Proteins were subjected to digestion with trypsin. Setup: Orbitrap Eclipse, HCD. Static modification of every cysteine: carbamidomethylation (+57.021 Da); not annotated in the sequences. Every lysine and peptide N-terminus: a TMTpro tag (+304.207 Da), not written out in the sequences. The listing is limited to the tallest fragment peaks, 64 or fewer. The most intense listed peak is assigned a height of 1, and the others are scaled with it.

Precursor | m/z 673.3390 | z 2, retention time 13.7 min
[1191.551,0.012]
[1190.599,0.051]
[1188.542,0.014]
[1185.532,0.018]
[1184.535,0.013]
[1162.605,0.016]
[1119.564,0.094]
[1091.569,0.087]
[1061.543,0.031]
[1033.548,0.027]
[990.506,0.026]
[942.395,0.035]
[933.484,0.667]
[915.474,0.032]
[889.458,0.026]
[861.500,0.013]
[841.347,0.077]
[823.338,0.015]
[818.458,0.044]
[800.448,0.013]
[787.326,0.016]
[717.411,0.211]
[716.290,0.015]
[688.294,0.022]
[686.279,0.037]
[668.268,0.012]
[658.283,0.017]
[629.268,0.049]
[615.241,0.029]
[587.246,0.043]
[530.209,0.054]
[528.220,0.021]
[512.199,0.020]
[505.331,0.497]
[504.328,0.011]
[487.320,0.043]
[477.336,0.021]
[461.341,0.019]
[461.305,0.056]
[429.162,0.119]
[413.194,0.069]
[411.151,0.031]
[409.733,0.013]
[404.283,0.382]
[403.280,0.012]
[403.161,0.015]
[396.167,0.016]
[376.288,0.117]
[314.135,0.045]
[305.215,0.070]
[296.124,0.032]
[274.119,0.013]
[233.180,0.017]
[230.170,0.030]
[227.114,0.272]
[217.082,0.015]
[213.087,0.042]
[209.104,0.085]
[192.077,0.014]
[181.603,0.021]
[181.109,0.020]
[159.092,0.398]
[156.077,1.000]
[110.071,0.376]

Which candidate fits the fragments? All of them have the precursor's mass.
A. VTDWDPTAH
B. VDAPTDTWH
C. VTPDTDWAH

Candidate C: VTPDTDWAH. b and y ions matched: 8 for A, 4 for B and 14 for C.

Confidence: very high, 99%
Assigned peaks: 156.077 y1, 227.114 y2, 413.194 y3, 528.220 y4, 629.268 y5, 841.347 y7, 942.395 y8, 404.283 b1, 505.331 b2, 717.411 b4, 818.458 b5, 933.484 b6, 1119.564 b7, 1190.599 b8, 209.104 y2-H2O, 823.338 y7-H2O, 487.320 b2-H2O, 800.448 b5-H2O, 915.474 b6-H2O, 376.288 a1, 477.336 a2, 1091.569 a7, 1162.605 a8, 213.087 int(PD), 217.082 int(DT), 296.124 int(TPD-H2O), 314.135 int(TPD), 403.161 int(TDW), 429.162 int(PDTD), 615.241 int(PDTDW), 686.279 int(PDTDWA), 110.071 H immonium, 159.092 W immonium, 305.215 intact tag